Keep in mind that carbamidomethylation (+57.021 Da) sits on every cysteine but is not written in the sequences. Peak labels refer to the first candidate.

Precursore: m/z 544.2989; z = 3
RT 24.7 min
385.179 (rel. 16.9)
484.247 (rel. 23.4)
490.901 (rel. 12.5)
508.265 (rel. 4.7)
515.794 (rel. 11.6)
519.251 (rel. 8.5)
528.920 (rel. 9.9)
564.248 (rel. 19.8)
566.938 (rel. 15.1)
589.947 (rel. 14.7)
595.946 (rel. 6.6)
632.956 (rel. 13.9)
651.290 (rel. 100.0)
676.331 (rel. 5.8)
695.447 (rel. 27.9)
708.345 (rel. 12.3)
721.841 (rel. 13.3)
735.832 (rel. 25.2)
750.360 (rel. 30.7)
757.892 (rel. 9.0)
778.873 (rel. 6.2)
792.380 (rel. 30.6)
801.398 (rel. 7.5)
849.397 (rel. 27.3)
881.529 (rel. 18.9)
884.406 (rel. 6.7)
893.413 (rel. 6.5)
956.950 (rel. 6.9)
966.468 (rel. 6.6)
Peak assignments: {"651.290": "y6", "750.360": "y7", "695.447": "b7", "881.529": "b8", "757.892": "y14-NH3++"}
Candidate: VTKPVVAWVSGTCAR [probable, 90%]
Modified residues: only the fixed ones
Error: +5.4 ppm
Intensity explained: 37%
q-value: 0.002
Measured neutral mass: 1629.875 Da
Order not fixed by the main ion series: V1-A7, S10-R15

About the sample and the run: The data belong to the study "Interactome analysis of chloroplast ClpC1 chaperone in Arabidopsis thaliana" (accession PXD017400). Sample organism: Arabidopsis thaliana. The sample: material: rosette leaf, StrepTactin affinity eluate. The sample was digested using trypsin. Instrument | Q Exactive.